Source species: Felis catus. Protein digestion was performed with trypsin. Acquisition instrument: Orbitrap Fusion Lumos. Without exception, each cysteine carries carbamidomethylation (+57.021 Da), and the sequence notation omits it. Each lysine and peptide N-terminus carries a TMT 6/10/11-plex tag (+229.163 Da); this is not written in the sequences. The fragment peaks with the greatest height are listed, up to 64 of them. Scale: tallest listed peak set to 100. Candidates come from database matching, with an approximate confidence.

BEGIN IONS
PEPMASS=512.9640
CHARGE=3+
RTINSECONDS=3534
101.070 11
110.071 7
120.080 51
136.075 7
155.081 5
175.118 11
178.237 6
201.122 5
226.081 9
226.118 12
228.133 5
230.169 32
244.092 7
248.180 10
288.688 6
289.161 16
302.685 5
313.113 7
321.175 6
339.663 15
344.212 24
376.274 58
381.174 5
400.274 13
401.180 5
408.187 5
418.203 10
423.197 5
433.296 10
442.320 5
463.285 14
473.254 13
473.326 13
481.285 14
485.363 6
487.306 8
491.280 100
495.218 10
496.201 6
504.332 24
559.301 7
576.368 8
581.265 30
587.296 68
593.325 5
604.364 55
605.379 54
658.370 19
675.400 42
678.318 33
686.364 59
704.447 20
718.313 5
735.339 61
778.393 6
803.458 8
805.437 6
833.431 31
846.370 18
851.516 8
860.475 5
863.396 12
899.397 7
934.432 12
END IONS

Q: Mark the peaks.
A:
376.274 → y1
504.332 → y2
605.379 → y3
704.447 → y4
851.516 → y5
473.254 → b2
587.296 → b3
686.364 → b4
833.431 → b5
487.306 → y2-NH3
344.212 → y4-NH3++
559.301 → a3
658.370 → a4
805.437 → a5
101.070 → Q immonium
120.080 → F immonium
230.169 → intact tag

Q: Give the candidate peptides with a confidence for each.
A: {"DQNVFVTQK": "99%"}

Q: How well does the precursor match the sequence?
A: The calculated m/z is 512.9644, so the error is -0.8 ppm.

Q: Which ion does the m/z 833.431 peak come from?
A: It is b5 at m/z 833.431: the first 5 residues (DQNVF), charge 1+.